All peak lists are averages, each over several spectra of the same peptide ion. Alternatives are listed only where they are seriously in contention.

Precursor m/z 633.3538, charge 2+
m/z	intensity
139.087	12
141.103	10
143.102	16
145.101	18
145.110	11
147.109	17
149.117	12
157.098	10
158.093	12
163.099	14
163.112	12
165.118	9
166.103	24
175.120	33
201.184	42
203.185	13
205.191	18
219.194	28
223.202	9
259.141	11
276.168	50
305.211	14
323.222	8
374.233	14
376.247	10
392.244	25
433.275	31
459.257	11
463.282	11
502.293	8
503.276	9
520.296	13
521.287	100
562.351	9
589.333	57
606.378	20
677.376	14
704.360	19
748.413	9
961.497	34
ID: [iTRAQ8plex]-SAVN[Deamidated]AIETR - high
PTMs: an iTRAQ 8-plex tag on the N-terminus and deamidation on N4
Molecular formula: C46[13C]7H92N15[15N]O19
Calculated monoisotopic mass: 1264.6930 Da
From protein: Ribonuclease E (rne, P21513)
Residues the ladder does not order: I6-E7
Peak annotations:
139.087	12	n/a
141.103	10	n/a
143.102	16	n/a
145.101	18	n/a
145.110	11	n/a
147.109	17	n/a
149.117	12	n/a
157.098	10	n/a
158.093	12	y1-NH3+
163.099	14	n/a
163.112	12	n/a
165.118	9	n/a
166.103	24	n/a
175.120	33	y1+
201.184	42	n/a
203.185	13	n/a
205.191	18	n/a
219.194	28	n/a
223.202	9	n/a
259.141	11	y2-NH3+
276.168	50	y2+
305.211	14	intact tag
323.222	8	n/a
374.233	14	n/a
376.247	10	n/a
392.244	25	b1+
433.275	31	n/a
459.257	11	n/a
463.282	11	b2+
502.293	8	n/a
503.276	9	n/a
520.296	13	n/a
521.287	100	n/a
562.351	9	b3+
589.333	57	y5+
606.378	20	n/a
677.376	14	b4+
704.360	19	y6+
748.413	9	b5+
961.497	34	n/a

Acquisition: Species: Escherichia coli. Note that fragmentation was by HCD.